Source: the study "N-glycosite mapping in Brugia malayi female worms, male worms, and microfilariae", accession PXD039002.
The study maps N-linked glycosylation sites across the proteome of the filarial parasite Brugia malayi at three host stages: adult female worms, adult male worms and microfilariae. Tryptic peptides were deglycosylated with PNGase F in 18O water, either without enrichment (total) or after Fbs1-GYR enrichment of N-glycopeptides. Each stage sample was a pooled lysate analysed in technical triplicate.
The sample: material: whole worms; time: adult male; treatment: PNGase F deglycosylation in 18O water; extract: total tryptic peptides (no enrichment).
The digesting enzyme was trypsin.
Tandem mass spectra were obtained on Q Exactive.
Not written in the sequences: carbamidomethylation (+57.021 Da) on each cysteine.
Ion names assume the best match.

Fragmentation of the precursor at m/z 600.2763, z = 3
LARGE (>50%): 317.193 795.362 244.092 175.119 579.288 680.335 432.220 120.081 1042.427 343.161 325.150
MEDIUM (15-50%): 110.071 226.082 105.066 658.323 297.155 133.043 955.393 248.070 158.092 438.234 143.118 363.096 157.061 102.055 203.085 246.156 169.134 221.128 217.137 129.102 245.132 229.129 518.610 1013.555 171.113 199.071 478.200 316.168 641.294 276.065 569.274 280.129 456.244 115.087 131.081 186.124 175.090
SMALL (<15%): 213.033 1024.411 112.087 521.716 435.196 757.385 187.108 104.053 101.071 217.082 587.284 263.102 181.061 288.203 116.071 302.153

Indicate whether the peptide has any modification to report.
Negative.

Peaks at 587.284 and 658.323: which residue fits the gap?
Here the gap is 71.039, a match for alanine (A) with its residue mass of 71.037.

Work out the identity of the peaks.
175.119	y1
246.156	y2
317.193	y3
432.220	y4
579.288	y5
680.335	y6
795.362	y7
955.393	y8
478.200	y8²⁺
1042.427	y9
521.716	y9²⁺
244.092	b2
343.161	b3
456.244	b4
587.284	b5
658.323	b6
757.385	b7
158.092	y1-NH3
229.129	y2-NH3
1024.411	y9-H2O
226.082	b2-H2O
325.150	b3-H2O
438.234	b4-H2O
569.274	b5-H2O
641.294	b6-NH3
102.055	a1
143.118	internal AV-CO
171.113	internal AV
175.090	internal MA-CO
187.108	internal VS
199.071	internal DT-H2O
203.085	internal MA
217.082	internal DT
217.137	internal LM-CO
245.132	internal LM
248.070	internal SC
263.102	internal FD
276.065	internal CD
302.153	internal MAV
316.168	internal LMA
363.096	internal SCD
104.053	M immonium
112.087	R-NH3 immonium
120.081	F immonium
133.043	C(cam) immonium

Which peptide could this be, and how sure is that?
ENVLMAVSCDTFDAAR
Match confidence: 99%
Other possibilities: none close

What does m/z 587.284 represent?
m/z 587.284: b5, the first 5 residues (ENVLM), charge 1+.

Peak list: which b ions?
b2, b3, b4, b5, b6 and b7.

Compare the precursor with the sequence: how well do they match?
m/z (calc) = 600.2748; error = +2.5 ppm.

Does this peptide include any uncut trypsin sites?
No, none.